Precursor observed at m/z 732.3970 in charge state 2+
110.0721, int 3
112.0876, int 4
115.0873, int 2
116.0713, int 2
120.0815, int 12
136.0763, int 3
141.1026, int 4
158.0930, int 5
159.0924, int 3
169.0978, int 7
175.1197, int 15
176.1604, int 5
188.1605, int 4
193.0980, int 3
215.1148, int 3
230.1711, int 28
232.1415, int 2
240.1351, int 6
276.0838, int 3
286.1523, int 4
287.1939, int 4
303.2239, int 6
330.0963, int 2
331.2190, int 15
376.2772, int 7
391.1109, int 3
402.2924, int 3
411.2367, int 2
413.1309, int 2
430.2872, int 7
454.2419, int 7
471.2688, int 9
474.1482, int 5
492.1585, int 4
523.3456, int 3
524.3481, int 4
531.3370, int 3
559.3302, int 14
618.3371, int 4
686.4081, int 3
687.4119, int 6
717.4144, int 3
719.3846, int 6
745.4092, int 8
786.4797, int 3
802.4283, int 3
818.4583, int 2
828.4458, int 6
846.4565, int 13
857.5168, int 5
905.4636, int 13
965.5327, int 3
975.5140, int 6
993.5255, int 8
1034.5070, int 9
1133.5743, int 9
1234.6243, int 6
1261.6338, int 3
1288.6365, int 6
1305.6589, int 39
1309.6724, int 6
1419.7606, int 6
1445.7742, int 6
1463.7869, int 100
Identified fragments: 175.1197 is y1 | 232.1415 is y2 | 471.2688 is y5 | 618.3371 is y6 | 719.3846 is y7 | 905.4636 is y8 | 1034.5070 is y9 | 1133.5743 is y10 | 331.2190 is b1 | 430.2872 is b2 | 559.3302 is b3 | 745.4092 is b4 | 846.4565 is b5 | 993.5255 is b6 | 158.0930 is y1-17 | 215.1148 is y2-17 | 286.1523 is y3-17 | 454.2419 is y5-17 | 828.4458 is b5-18 | 975.5140 is b6-18 | 303.2239 is a1 | 402.2924 is a2 | 531.3370 is a3 | 717.4144 is a4 | 818.4583 is a5 | 965.5327 is a6 | 1463.7869 is precursor | 240.1351 is int PAA | 112.0876 is Imm-R-17 | 120.0815 is Imm-F | 159.0924 is Imm-W | 230.1711 is whole tag
Potential peptides:
1) [TMT6plex]-TVEWTFPAAGR	very high
Elemental formula: C65[13C]4H103N16[15N]O18
Theoretical neutral mass: 1462.7772 Da
Intensity explained: 68%
Bond coverage: 8 of 10
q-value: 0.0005
From protein: Surface antigen domain-containing protein (H16_B1227, Q0K1V7)
Residues: 77-87
Order not fixed by the main ion series: P7-A9

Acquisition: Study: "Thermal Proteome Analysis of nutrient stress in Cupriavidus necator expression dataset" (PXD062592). organism=Cupriavidus necator H16. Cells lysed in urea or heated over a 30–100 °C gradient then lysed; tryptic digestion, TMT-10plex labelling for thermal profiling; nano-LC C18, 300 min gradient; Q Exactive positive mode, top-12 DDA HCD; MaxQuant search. Experimental condition: strain: H16; material: cells. The peptides come from proteins digested with trypsin. These spectra were measured on Q Exactive. Where isotope peaks gave a fragment's charge, it was converted to its singly charged m/z.